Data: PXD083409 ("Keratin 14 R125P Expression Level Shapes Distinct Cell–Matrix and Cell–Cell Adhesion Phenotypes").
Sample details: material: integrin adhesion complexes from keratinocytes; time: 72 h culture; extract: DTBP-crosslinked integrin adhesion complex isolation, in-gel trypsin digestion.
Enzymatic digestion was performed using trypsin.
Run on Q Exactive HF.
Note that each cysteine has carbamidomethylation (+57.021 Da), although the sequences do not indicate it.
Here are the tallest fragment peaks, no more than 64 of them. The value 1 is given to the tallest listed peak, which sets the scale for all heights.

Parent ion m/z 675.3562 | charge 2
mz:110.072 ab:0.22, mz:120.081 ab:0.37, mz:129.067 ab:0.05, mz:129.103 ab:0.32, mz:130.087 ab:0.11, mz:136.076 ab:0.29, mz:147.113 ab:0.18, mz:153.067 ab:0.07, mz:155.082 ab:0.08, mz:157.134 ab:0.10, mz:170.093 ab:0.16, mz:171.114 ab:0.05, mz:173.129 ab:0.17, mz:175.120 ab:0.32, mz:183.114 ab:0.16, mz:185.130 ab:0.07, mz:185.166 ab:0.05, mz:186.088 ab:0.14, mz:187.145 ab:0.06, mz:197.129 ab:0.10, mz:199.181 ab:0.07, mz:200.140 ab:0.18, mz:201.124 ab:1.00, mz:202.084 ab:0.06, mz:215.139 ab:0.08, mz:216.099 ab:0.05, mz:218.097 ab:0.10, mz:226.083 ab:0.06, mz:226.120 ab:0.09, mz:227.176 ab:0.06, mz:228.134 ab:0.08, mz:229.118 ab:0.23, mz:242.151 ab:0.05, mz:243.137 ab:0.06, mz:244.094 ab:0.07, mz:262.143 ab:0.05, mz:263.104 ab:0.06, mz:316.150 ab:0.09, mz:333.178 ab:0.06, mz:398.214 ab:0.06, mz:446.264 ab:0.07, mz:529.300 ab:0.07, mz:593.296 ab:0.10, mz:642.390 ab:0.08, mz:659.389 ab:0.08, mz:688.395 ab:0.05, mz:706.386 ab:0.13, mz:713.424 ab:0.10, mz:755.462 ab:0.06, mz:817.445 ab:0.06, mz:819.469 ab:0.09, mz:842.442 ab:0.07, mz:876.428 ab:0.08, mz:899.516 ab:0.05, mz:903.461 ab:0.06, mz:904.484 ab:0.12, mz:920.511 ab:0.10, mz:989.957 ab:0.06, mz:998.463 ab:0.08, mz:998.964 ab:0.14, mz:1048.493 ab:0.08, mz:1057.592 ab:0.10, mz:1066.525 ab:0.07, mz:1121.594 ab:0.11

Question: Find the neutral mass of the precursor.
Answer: By the relation M = (m/z − 1.00728) × 2, M is 1348.698 Da.

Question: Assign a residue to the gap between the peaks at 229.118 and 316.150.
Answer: Observed difference: 87.032. Matching residue: serine (S). Residue mass: 87.032.

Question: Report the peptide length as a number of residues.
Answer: A total of 12 residues.

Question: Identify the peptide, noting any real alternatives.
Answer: DISNTLIM[Oxidation]LADK
Match probability: 99%

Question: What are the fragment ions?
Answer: y1-H2O at 129.103; y1-NH3 at 130.087; y1 at 147.113; a2 at 201.124; b2 at 229.118; y2 at 262.143; b3 at 316.150; y3 at 333.178; y4 at 446.264; y5-CH4SO at 529.300; y5 at 593.296; y6 at 706.386; y7 at 819.469; y8 at 920.511; y10-CH4SO at 1057.592; y10 at 1121.594

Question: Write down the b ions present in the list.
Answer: b2 and b3.

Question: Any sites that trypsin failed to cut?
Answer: No, none.